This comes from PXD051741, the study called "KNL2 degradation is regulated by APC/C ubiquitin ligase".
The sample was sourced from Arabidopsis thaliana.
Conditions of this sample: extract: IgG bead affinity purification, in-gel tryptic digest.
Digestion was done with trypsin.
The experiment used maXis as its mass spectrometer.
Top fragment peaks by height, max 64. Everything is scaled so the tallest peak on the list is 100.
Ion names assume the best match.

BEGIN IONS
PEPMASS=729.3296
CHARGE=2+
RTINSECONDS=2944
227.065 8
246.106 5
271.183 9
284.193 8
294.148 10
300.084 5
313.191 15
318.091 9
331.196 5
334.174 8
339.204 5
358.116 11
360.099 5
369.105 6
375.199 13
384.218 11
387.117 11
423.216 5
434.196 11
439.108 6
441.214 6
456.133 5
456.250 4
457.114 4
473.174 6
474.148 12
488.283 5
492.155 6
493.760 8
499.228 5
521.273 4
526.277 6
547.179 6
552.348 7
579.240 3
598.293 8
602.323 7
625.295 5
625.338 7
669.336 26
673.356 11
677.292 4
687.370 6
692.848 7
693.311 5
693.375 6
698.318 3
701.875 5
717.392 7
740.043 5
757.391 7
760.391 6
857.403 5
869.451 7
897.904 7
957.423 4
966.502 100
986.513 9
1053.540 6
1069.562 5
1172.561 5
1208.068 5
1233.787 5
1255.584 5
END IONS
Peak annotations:
mz,ion
300.084,b3-H2O
318.091,b3
387.117,b4-H2O
434.196,y3-NH3
474.148,b5-H2O
492.155,b5
598.293,y4
669.336,y5
677.292,y12-NH3++
869.451,y7
966.502,y8
1053.540,y9
1255.584,y11
Suggested sequence: SDDSSPSIAFFER (confidence 99%)
Precursor error: -1.6 ppm
Matched intensity: 39%